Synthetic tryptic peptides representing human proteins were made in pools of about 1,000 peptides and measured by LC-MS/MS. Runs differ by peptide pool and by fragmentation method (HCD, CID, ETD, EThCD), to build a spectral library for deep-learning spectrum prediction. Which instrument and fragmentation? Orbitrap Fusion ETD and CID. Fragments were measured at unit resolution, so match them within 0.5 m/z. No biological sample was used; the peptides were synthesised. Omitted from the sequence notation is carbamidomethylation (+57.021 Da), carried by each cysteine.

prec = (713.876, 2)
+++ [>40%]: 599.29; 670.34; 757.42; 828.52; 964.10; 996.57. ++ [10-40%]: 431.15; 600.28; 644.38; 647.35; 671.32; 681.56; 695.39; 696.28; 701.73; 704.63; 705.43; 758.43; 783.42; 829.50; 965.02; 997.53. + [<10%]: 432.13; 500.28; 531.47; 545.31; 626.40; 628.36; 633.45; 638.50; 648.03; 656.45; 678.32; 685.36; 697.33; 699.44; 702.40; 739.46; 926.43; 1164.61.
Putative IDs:
- VKESSIIAPAPAED [0.99]
Modifications: none
Formula: C62H103N15O23
Monoisotopic mass: 1425.7351 Da
Matched intensity: 73%
Bond coverage: 7 of 13
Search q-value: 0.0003
Peptide ends: one end was not made by the enzyme
Peak identities: {"y4+": 431.15, "y4+ iso1": 432.13, "b5+": 531.47, "y6+": 599.29, "y6+ iso1": 600.28, "b6-H2O+": 626.40, "b6+": 644.38, "b13++": 647.35, "y7+": 670.34, "y7+ iso1": 671.32, "parent-H2O++": 704.63, "b7-H2O+": 739.46, "b7+": 757.42, "b7+ iso1": 758.43, "y8+": 783.42, "b8+": 828.52, "b8+ iso1": 829.50, "b10+": 996.57, "b10+ iso1": 997.53, "b12+": 1164.61}